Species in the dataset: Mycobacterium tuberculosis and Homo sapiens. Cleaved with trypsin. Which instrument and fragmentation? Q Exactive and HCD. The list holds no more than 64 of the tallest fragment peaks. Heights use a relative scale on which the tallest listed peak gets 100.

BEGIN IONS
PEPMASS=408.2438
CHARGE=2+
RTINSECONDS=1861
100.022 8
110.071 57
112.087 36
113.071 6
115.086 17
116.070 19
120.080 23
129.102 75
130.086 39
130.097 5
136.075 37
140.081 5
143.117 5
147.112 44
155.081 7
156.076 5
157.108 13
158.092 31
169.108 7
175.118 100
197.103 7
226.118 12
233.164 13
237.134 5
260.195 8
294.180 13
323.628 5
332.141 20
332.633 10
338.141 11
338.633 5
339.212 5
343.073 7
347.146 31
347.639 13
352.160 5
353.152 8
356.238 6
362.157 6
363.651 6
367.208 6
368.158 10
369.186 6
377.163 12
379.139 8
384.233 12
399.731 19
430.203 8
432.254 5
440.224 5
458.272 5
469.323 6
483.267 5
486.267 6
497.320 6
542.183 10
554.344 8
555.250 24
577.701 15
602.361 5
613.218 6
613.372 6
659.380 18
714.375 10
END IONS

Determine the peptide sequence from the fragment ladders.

The precursor m/z of 408.2438 at charge 2+ translates to a neutral mass of 814.473 Da.

From a start of water plus a proton (19.018), the y ions read from the C-terminal end:
y1 175.118: +156.100 = R
y ion 432.254: +257.136 = a gap (could be A + W, or E + K, or R + T, in either order)
y ion 602.361: +170.107 = a gap (could be A + V, or G + L/I, in either order)
y ion 659.380: +57.019 = G
MH+ exceeds the last y ion by 156.10, corresponding to R

b series, read from the N-terminus, beginning at a proton (1.007):
b ion 384.233: +383.226 = a gap (residues unknown)
b ion 497.320: +113.087 = L/I
b ion 554.344: +57.024 = G
The whole peptide (MH+ - H2O) lies 243.13 above the last b ion, matching a gap (could be D + K, or R + S, in either order)

Between the cleavages of b 554.344 and y 175.118, by the precursor mass: 87.03 = S

Result: RG<170.107>LGSR, incomplete where a mass is shown. L = Leu or Ile.

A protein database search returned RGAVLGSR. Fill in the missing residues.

Gap 170.107 -> AV (170.106)
The whole peptide comes to 814.477 Da, against 814.473 measured.

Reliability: high, 99%
Identified fragments: R-NH3 immonium (112.087), y1-H2O (157.108), y1-NH3 (158.092), y1 (175.118), b2-NH3 (197.103), a4 (356.238), b4-NH3 (367.208), b4 (384.233), p-NH3^2+ (399.731), y4 (432.254), a5 (469.323), b5 (497.320), b6 (554.344), y6 (602.361), y7 (659.380)